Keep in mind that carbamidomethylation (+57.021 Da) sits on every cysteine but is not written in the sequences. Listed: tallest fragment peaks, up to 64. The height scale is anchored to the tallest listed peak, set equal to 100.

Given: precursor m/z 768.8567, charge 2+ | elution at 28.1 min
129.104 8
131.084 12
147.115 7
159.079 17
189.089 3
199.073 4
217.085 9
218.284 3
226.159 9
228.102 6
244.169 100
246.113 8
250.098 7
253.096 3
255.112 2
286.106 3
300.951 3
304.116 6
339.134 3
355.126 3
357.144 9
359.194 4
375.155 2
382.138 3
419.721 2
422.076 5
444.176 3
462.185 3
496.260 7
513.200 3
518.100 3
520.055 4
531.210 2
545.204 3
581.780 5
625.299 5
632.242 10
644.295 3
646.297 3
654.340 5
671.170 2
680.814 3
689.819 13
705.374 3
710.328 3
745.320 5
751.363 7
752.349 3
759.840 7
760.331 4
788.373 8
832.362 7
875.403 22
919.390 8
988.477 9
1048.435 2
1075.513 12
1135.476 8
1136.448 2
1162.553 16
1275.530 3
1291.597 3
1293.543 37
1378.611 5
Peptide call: SASESSLSYEHDPK
Confidence in the match: 99%
Formula: C64H97N17O27
Precursor error: +16.2 ppm
Matched intensity: 79%
Cleavages seen: 12 of 13
Measured neutral mass: 1535.699 Da
Order taken from the database: S1-A2
Fragment assignments: 147.115 y1, 244.169 y2, 359.194 y3, 496.260 y4, 625.299 y5, 788.373 y6, 875.403 y7, 988.477 y8, 1075.513 y9, 1162.553 y10, 581.780 y10++, 1291.597 y11, 646.297 y11++, 1378.611 y12, 689.819 y12++, 159.079 b2, 246.113 b3, 375.155 b4, 462.185 b5, 1293.543 b12, 129.104 y1-H2O, 226.159 y2-H2O, 680.814 y12-H2O++, 228.102 b3-H2O, 357.144 b4-H2O, 444.176 b5-H2O, 531.210 b6-H2O, 644.295 b7-H2O, 1275.530 b12-H2O, 131.084 a2, 759.840 precursor-H2O++, 760.331 precursor-NH3++, 189.089 internal-SE-CO, 199.073 internal-SE-H2O, 217.085 internal-SE, 253.096 internal-HD, 286.106 internal-SES-H2O, 304.116 internal-SES, 382.138 internal-EHD, 545.204 internal-YEHD

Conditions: Recorded for this sample: material: bacterial cells; medium: meat simulation medium; time: exponential growth phase. Proteolysis: trypsin. Mass spectrometer Q Exactive HF-X, fragmentation HCD.